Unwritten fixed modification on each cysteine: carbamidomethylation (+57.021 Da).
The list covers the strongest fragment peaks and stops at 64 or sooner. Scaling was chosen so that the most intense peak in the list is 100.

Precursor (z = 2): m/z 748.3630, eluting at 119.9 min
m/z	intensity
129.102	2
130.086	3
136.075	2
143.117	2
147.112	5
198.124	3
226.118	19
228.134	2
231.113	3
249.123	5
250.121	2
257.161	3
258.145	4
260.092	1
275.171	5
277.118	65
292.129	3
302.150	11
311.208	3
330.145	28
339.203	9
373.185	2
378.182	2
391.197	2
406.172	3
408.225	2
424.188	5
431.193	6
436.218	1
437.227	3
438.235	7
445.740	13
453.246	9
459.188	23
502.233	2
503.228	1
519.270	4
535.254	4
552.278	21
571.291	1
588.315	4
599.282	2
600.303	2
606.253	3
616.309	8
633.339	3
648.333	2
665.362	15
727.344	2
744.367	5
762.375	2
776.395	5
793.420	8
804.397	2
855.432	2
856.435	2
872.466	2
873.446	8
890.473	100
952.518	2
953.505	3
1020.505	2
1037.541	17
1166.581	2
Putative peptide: (pyro)-QAFEFPQINYQK - confident, 99%
Mods: cyclisation to pyroglutamate on the N-terminus
Calculated monoisotopic mass: 1494.7143 Da
Intensity explained: 91%
Protein: Retinoid isomerohydrolase (RPE65, Q16518)
Location: 414-425
Stretches of unproven order: Q1-F3
Annotated peaks:
- y1, 147.112
- y2, 275.171
- y3, 438.235
- y4, 552.278
- y5, 665.362
- y6, 793.420
- y7, 890.473
- y7(2+), 445.740
- y8, 1037.541
- y8(2+), 519.270
- y9, 1166.581
- b3, 330.145
- b4, 459.188
- b5, 606.253
- y1-H2O, 129.102
- y1-NH3, 130.086
- y2-H2O, 257.161
- y2-NH3, 258.145
- y4-NH3, 535.254
- y5-NH3, 648.333
- y6-NH3, 776.395
- y7-NH3, 873.446
- y7-NH3(2+), 437.227
- y8-NH3, 1020.505
- a3, 302.150
- a4, 431.193
- int(PQ-CO), 198.124
- int(PQ), 226.118
- int(IN), 228.134
- int(FE-CO), 249.123
- int(FE), 277.118
- int(YQ), 292.129
- int(PQI), 339.203
- int(FPQ), 373.185
- int(INY), 391.197
- int(NYQ), 406.172
- int(FEF), 424.188
- int(PQIN), 453.246
- int(EFPQ), 502.233
- int(PQINY), 616.309
- int(PQINYQ), 744.367
- immonium Y, 136.075

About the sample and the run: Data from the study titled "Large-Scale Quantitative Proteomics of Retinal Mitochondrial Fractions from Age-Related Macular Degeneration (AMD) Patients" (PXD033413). The material is from Homo sapiens. The sample: material: retinal pigment epithelium, organelle-enriched fraction; clinical group: no AMD (Minnesota Grading System stage 1). Proteins were digested with trypsin. Instrument: Orbitrap Fusion Lumos.